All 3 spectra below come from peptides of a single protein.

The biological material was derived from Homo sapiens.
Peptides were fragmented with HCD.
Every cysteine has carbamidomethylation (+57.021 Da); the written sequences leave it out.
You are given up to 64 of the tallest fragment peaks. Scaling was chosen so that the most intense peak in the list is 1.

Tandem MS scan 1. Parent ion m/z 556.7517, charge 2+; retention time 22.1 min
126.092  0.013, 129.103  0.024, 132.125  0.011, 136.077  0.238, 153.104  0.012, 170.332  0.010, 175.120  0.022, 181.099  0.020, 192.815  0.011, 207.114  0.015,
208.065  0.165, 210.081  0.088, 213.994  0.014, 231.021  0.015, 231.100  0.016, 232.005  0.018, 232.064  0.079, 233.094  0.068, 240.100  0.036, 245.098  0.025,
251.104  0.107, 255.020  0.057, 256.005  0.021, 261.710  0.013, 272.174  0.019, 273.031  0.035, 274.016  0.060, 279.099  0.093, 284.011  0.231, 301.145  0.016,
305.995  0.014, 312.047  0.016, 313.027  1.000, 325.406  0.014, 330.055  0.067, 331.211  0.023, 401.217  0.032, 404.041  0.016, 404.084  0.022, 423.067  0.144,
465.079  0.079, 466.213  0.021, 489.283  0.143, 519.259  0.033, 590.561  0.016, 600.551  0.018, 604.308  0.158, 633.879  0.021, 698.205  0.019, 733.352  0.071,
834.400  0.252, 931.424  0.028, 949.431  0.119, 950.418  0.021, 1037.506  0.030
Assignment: YDTEDGTGVR
Posterior probability: 99%
Assigned peaks:
834.400: y8+
136.077: imm Y
604.308: y6+
489.283: y5+
949.431: y9+
251.104: a2+
279.099: b2+
733.352: y7+
931.424: y9-H2O+
331.211: y3+
175.120: y1+
466.213: y9-H2O++

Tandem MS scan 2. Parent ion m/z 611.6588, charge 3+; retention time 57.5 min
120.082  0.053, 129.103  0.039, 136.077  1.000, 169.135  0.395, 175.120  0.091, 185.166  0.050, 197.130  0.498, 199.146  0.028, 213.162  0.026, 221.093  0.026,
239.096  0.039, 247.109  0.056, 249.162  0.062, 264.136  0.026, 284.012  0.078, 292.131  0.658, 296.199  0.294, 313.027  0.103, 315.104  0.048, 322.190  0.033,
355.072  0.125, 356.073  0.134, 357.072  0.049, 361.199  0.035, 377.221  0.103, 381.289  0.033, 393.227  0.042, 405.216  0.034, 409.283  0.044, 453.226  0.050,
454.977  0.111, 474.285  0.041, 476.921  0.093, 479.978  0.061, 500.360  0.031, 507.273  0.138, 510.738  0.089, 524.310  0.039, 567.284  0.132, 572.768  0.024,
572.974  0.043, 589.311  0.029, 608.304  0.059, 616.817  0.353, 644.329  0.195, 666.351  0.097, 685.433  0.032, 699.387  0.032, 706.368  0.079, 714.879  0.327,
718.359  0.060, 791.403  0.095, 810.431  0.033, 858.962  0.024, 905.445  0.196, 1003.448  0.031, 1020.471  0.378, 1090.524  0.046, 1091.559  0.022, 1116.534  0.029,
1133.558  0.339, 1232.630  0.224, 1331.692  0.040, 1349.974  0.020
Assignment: AGYLPVVIDNFHNAFR
Posterior probability: 99%
Assigned peaks:
136.077: imm Y
292.131: b3+
197.130: PV internal
169.135: PV-CO internal
1020.471: y8+
616.817: y10++
1133.558: y9+
714.879: y12++
296.199: PVV internal
1232.630: y10+
905.445: y7+
644.329: y5+
507.273: y4+
567.284: y9++
377.221: a4+
666.351: y11++
791.403: y6+
175.120: y1+
510.738: y8++
706.368: y12-NH3++
608.304: y10-NH3++
120.082: imm F
453.226: y7++
185.166: VI-CO internal
409.283: LPVV internal
393.227: y3+
1331.692: y11+
524.310: PVVID internal
405.216: b4+
322.190: y2+
1003.448: y8-NH3+
1116.534: y9-NH3+
199.146: VV internal
213.162: VI internal
221.093: GY internal
264.136: a3+

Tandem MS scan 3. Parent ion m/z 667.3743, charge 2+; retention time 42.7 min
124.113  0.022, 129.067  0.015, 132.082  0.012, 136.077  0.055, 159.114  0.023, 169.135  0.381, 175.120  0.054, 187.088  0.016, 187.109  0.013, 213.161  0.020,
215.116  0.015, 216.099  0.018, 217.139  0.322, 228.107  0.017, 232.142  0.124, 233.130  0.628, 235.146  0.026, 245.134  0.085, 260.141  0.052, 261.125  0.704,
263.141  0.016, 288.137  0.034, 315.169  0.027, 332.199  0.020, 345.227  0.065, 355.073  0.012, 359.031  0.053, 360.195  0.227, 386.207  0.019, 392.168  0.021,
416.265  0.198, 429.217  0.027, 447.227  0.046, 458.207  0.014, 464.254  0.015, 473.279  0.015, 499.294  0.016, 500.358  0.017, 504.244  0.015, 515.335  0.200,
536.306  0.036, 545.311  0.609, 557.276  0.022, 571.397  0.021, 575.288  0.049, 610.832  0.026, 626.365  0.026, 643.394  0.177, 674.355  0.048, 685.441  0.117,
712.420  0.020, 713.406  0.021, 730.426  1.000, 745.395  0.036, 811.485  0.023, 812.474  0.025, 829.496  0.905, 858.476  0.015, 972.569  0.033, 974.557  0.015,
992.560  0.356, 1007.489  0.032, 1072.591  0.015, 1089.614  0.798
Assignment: LMPYVSQVAIGR
Posterior probability: 99%
Assigned peaks:
730.426: y7+
829.496: y8+
1089.614: y10+
261.125: PY internal
233.130: PY-CO internal
545.311: y10++
992.560: y9+
217.139: a2+
360.195: PYV internal
515.335: y5+
416.265: y4+
643.394: y6+
232.142: y2+
245.134: b2+
345.227: y3+
136.077: imm Y
175.120: y1+
575.288: PYVSQ internal
674.355: PYVSQV internal
447.227: PYVS internal
536.306: y10-H2O++
315.169: VSQ internal
626.365: y6-NH3+
610.832: y11++
235.146: YV-CO internal
812.474: y8-NH3+
811.485: y8-H2O+
159.114: VS-CO internal
392.168: MPY internal
713.406: y7-NH3+
712.420: y7-H2O+
386.207: SQVA internal
216.099: SQ internal
263.141: YV internal
1072.591: y10-NH3+
974.557: y9-H2O+
215.116: y2-NH3+
187.109: VS internal

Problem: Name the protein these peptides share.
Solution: UDP-glucose 4-epimerase (GALE, Q14376).

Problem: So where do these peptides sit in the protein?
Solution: AGYLPVVIDNFHNAFR (25-40), LMPYVSQVAIGR (208-219), YDTEDGTGVR (230-239).

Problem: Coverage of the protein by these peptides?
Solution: 38 of 348 residues; coverage 11%.